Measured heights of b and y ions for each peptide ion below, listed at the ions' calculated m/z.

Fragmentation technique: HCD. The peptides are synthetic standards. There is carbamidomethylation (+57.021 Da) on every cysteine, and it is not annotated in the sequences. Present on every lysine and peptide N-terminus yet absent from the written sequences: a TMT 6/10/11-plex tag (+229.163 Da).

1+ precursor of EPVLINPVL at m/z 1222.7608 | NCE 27
'328.2231': 4 "y3"
'359.2128': 19 "b1"
'442.2660': 6 "y4"
'456.2656': 2 "b2"
'555.3340': 21 "b3"
'668.4180': 47 "b4"
'781.5021': 87 "b5"
'864.5553': 20 "y8"
'895.5450': 100 "b6"
'992.5978': 5 "b7"
'1091.6663': 20 "b8"

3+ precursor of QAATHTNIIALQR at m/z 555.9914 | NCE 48
'175.1190': 52 "y1"
'303.1775': 9 "y2"
'358.2288': 63 "b1"
'369.7084': 15 "b5++"
'416.2616': 9 "y3"
'420.2323': 13 "b6++"
'429.2659': 83 "b2"
'477.2538': 9 "b7++"
'487.2987': 24 "y4"
'500.3030': 100 "b3"
'533.7958': 2 "b8++"
'600.3828': 24 "y5"
'601.3507': 67 "b4"
'713.4669': 9 "y6"
'827.5098': 7 "y7"
'928.5574': 4 "y8"

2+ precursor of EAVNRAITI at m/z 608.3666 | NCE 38
'132.1019': 15 "y1"
'233.1496': 74 "y2"
'346.2336': 3 "y3"
'359.2128': 65 "b1"
'400.2348': 100 "b5++"
'430.2499': 54 "b2"
'435.7534': 46 "b6++"
'492.2954': 63 "b7++"
'529.3184': 93 "b3"
'542.8193': 51 "b8++"
'573.3719': 9 "y5"
'643.3613': 27 "b4"
'687.4148': 10 "y6"
'786.4832': 21 "y7"
'799.4623': 6 "b5"
'857.5203': 69 "y8"
'870.4995': 4 "b6"
'983.5836': 4 "b7"

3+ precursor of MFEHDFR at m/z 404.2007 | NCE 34
'175.1190': 20 "y1"
'287.6403': 22 "y4++"
'322.1874': 100 "y2"
'361.2107': 53 "b1"
'387.6939': 8 "b4++"
'425.6957': 2 "y6++"
'437.2143': 35 "y3"
'445.2074': 5 "b5++"
'508.2791': 43 "b2"
'574.2732': 15 "y4"
'637.3217': 41 "b3"
'703.3158': 5 "y5"
'850.3842': 5 "y6"

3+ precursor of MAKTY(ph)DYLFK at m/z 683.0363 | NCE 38
'361.2107': 24 "b1"
'376.2757': 65 "y1"
'395.2565': 20 "b3++"
'432.2478': 12 "b2"
'445.7803': 14 "b4++"
'523.3442': 49 "y2"
'567.2952': 7 "b5++"
'624.8087': 100 "b6++"
'636.4282': 20 "y3"
'706.3403': 24 "b7++"
'762.8823': 21 "b8++"
'789.5057': 2 "b3"
'799.4915': 49 "y4"
'808.4305': 7 "y8++"
'836.4165': 6 "b9++"
'843.9490': 10 "y9++"
'914.5185': 7 "y5"
'1258.5958': 2 "y7"

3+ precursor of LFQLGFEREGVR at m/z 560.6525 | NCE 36
'175.1190': 100 "y1"
'274.1874': 4 "y2"
'308.6799': 39 "y5++"
'331.2088': 44 "y3"
'343.2543': 43 "b1"
'373.2012': 4 "y6++"
'446.7354': 3 "y7++"
'460.2514': 25 "y4"
'475.2462': 7 "y8++"
'490.3227': 59 "b2"
'531.7881': 7 "y9++"
'595.8174': 8 "y10++"
'610.8531': 12 "b8++"
'616.3525': 5 "y5"
'618.3813': 89 "b3"
'669.3517': 37 "y11++"
'675.3744': 11 "b9++"
'703.8851': 28 "b10++"
'731.4653': 14 "b4"
'745.3951': 4 "y6"
'753.4193': 31 "b11++"
'788.4868': 32 "b5"
'949.4850': 4 "y8"
'1062.5691': 3 "y9"
'1064.5978': 7 "b7"

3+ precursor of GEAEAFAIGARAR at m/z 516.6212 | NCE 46
'175.1190': 27 "y1"
'246.1561': 10 "y2"
'265.6615': 5 "y5++"
'287.1917': 6 "b1"
'322.2036': 7 "y6++"
'357.7221': 5 "y7++"
'402.2572': 3 "y3"
'416.2343': 27 "b2"
'431.2563': 2 "y8++"
'466.7749': 7 "y9++"
'487.2714': 41 "b3"
'530.3157': 17 "y5"
'566.8147': 3 "y11++"
'616.3140': 100 "b4"
'643.3998': 8 "y6"
'651.8538': 3 "b11++"
'687.3511': 76 "b5"
'714.4370': 9 "y7"
'834.4195': 21 "b6"
'861.5054': 3 "y8"
'905.4566': 10 "b7"
'932.5425': 3 "y9"

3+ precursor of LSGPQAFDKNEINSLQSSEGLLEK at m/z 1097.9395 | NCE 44
'343.2543': 100 "b1"
'376.2757': 100 "y1"
'430.2863': 71 "b2"
'487.3078': 63 "b3"
'505.3183': 55 "y2"
'584.3605': 7 "b4"
'618.4024': 42 "y3"
'701.9084': 5 "b9++"
'712.4191': 55 "b5"
'731.4865': 11 "y4"
'758.9298': 12 "b10++"
'783.4562': 37 "b6"
'788.5079': 31 "y5"
'823.4511': 27 "b11++"
'823.9617': 12 "y13++"
'879.9932': 4 "b12++"
'888.4830': 4 "y14++"
'917.5505': 9 "y6"
'930.5247': 13 "b7"
'937.0146': 14 "b13++"
'945.5045': 3 "y15++"
'980.5306': 6 "b14++"
'1004.5825': 15 "y7"
'1037.0726': 3 "b15++"
'1045.5516': 54 "b8"
'1091.6146': 15 "y8"
'1219.6731': 6 "y9"
'1645.8950': 3 "b11"

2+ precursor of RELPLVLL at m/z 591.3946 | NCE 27
'132.1019': 1 "y1"
'245.1860': 18 "y2"
'344.2544': 1 "y3"
'363.2290': 1 "b4++"
'419.7710': 8 "b5++"
'469.3052': 50 "b6++"
'515.3139': 3 "b2"
'525.8473': 100 "b7++"
'554.3912': 2 "y5"
'628.3979': 3 "b3"
'667.4753': 2 "y6"
'838.5348': 4 "b5"
'937.6032': 15 "b6"
'1050.6873': 2 "b7"

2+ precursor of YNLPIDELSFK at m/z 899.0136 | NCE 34
'376.2757': 38 "y1"
'393.2336': 32 "b1"
'507.2765': 65 "b2"
'523.3442': 19 "y2"
'589.3369': 3 "y8++"
'610.3762': 26 "y3"
'620.3605': 100 "b3"
'717.4133': 6 "b4"
'723.4603': 17 "y4"
'830.4974': 10 "b5"
'852.5028': 51 "y5"
'945.5243': 39 "b6"
'967.5298': 16 "y6"
'1074.5669': 11 "b7"
'1080.6139': 3 "y7"
'1177.6666': 77 "y8"
'1187.6510': 6 "b8"
'1274.6830': 5 "b9"
'1290.7506': 5 "y9"
'1404.7936': 9 "y10"
'1421.7513': 3 "b10"

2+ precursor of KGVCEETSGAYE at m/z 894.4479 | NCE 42
'148.0604': 11 "y1"
'311.1237': 35 "y2"
'581.3206': 100 "b6++"
'587.4281': 28 "b1"
'631.8444': 59 "b7++"
'644.4496': 19 "b2"
'675.3604': 41 "b8++"
'703.8712': 39 "b9++"
'739.3897': 5 "b10++"
'743.5180': 15 "b3"
'903.5486': 5 "b4"
'1032.5912': 11 "b5"
'1161.6338': 11 "b6"
'1349.7135': 3 "b8"
'1406.7350': 7 "b9"